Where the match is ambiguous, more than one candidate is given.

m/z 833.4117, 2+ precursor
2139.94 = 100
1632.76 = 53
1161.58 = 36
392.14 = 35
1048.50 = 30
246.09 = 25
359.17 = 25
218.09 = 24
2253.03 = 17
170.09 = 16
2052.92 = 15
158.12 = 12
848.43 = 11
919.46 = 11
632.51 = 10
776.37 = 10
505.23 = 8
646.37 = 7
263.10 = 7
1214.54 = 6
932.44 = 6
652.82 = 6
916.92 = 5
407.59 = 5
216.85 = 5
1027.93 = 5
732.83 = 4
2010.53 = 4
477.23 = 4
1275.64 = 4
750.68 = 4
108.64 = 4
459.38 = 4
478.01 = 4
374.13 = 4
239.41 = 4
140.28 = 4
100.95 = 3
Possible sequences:
  FDEILEASDGIMVAR [99%]
Mods: none | Chemical formula: C72H116N18O25S | Calculated monoisotopic mass: 1664.8080 Da | Intensity explained: 28% | Bond coverage: 7 of 14 | From protein: Pyruvate kinase PKM (PKM, P14618) | Protein positions: 280-294 | Measured neutral mass: 1664.809 Da
Fragment annotation:
263.10,b2
374.13,b3-H2O
392.14,b3
477.23,a4
505.23,b4
646.37,y6
848.43,y8
919.46,y9
1048.50,y10
1161.58,y11

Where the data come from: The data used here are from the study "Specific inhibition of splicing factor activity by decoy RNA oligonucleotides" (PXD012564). Sample species: Homo sapiens. The sample: strain: HEK293; material: nuclear extract; extract: biotinylated RNA oligonucleotide pull-down. Enzymatic digestion was performed using trypsin. Instrument of acquisition: Q Exactive. Multiply charged fragments may be listed at their singly charged m/z, since the data were charge-deconvoluted.